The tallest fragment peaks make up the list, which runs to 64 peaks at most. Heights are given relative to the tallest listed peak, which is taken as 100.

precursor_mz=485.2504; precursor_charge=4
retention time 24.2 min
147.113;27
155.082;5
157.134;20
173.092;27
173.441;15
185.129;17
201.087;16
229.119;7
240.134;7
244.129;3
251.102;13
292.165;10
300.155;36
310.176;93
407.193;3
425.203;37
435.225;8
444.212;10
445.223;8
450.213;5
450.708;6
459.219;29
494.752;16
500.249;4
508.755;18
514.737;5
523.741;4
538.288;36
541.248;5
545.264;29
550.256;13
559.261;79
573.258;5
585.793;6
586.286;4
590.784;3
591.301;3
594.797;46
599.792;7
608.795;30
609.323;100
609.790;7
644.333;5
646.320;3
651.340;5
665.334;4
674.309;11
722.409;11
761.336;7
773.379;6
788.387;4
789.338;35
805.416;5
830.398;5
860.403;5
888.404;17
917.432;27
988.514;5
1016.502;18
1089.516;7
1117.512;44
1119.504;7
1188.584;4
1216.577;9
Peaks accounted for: y5 = 609.32, y2 = 310.18, b10++ = 559.26, b10 = 1117.51, y3 = 425.20, internal ALD = 300.16, y4 = 538.29, b11++ = 608.80, y1 = 147.11, a2 = 173.09, internal IA-CO = 157.13, internal IA = 185.13, b2 = 201.09, b10-H2O++ = 550.26, y6 = 722.41, b4 = 444.21, y2-H2O = 292.17, b11 = 1216.58, internal EV = 229.12, a10 = 1089.52, b11-H2O++ = 599.79, y14++ = 805.42, b5 = 573.26, b7 = 830.40, a11 = 1188.58, b12++ = 665.33, y3-H2O = 407.19, internal KD = 244.13
What it could be:
  AEKDETRTGEVIALDYK [99%]
PTMs: none | Calculated monoisotopic mass: 1936.9742 Da | Cleavages seen: 12 of 16 | Source protein: Alpha-subunit of electron transfer flavoprotein (etfA1, Q188I8) | Measured neutral mass: 1936.972 Da

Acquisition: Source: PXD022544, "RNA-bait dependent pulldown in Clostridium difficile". The sample under study is from Clostridioides difficile 630. The sample: strain: 630; material: cell lysate; extract: RNA-bait pull-down eluate (streptavidin beads). Enzymatic digestion was performed using trypsin. The instrument was Orbitrap Fusion, and the fragmentation method was HCD.